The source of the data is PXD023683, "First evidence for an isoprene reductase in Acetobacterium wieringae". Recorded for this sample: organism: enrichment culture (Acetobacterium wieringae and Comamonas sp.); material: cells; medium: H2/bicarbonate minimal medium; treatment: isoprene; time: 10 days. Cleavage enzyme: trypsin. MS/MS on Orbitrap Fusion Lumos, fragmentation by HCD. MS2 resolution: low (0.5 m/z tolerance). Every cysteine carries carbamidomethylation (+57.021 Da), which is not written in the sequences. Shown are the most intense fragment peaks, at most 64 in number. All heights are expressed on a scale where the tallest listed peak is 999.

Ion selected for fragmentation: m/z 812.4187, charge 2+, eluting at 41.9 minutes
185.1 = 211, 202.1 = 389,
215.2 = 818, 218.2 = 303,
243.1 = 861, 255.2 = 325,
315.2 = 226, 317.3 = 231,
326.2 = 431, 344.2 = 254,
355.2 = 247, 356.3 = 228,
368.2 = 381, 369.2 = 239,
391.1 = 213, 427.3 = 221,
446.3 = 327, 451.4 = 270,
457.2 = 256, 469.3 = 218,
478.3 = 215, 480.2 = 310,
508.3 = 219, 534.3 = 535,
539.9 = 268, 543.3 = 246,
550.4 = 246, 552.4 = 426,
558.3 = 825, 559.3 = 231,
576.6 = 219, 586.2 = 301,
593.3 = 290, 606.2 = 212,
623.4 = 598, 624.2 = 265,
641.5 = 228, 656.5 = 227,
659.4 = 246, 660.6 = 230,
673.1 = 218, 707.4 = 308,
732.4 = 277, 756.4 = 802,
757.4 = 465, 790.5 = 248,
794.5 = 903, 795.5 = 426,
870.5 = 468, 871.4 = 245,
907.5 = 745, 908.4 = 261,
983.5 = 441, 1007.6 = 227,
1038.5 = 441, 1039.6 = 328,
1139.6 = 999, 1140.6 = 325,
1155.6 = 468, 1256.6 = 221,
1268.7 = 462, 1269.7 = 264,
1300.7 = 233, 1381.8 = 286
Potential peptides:
1) EILETMLSNFEVAK | 99%
Calculated mass: 1622.8226 Da
Precursor mass error: +0.2 ppm
Intensity explained: 43%
Neutral mass: 1622.823 Da
Residues the ladder does not order: E1-I2, A13-K14
Identified fragments:
215.2	a2
218.2	y2
243.1	b2
317.3	y3
446.3	y4
457.2	a4
558.3	a5
586.2	b5
593.3	y5
707.4	y6
794.5	y7
795.5	y7 iso1
907.5	y8
908.4	y8 iso1
1038.5	y9
1039.6	y9 iso1
1139.6	y10
1140.6	y10 iso1
1268.7	y11
1269.7	y11 iso1
1381.8	y12